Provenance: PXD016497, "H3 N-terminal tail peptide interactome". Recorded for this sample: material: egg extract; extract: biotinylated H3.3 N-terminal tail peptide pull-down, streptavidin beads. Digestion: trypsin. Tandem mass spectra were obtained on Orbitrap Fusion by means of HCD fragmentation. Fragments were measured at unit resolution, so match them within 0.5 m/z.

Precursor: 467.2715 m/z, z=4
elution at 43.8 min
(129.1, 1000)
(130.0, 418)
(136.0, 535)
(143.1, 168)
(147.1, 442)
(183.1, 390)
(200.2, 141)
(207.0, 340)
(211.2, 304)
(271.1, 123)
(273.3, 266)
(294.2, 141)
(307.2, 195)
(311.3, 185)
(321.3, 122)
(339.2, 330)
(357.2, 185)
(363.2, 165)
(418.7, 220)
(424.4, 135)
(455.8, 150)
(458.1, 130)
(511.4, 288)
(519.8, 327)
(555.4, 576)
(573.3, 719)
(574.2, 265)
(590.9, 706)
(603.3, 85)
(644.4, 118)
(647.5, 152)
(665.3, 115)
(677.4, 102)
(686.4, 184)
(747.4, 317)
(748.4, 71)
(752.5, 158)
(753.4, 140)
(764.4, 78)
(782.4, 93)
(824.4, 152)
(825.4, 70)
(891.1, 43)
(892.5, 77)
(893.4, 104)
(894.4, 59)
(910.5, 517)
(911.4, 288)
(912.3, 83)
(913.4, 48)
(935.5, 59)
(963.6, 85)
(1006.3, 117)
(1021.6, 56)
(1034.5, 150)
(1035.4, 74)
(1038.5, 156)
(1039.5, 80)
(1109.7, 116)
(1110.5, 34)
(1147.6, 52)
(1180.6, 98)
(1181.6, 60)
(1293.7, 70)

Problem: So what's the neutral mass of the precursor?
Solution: It comes to 1865.057 Da, via (m/z − 1.00728) × 4.

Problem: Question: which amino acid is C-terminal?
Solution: Lysine, K.

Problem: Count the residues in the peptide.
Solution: 16 residues in total.

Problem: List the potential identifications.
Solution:
1. AYKPLIAAQYSRFPIK (prob. 99%)

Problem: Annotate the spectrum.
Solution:
m/z 147.1: y1
m/z 357.2: y3
m/z 747.4: y6
m/z 910.5: y7
m/z 455.8: y7^2
m/z 1038.5: y8
m/z 519.8: y8^2
m/z 1109.7: y9
m/z 555.4: y9^2
m/z 1180.6: y10
m/z 590.9: y10^2
m/z 1293.7: y11
m/z 647.5: y11^2
m/z 752.5: y13^2
m/z 363.2: b3
m/z 573.3: b5
m/z 686.4: b6
m/z 129.1: y1-18
m/z 339.2: y3-18
m/z 892.5: y7-18
m/z 893.4: y7-17
m/z 1021.6: y8-17
m/z 207.0: a2
m/z 136.0: imm. Y
m/z 574.2: b5+i
m/z 748.4: y6+i
m/z 894.4: y7-17+i
m/z 911.4: y7+i
m/z 1039.5: y8+i
m/z 1110.5: y9+i
m/z 1181.6: y10+i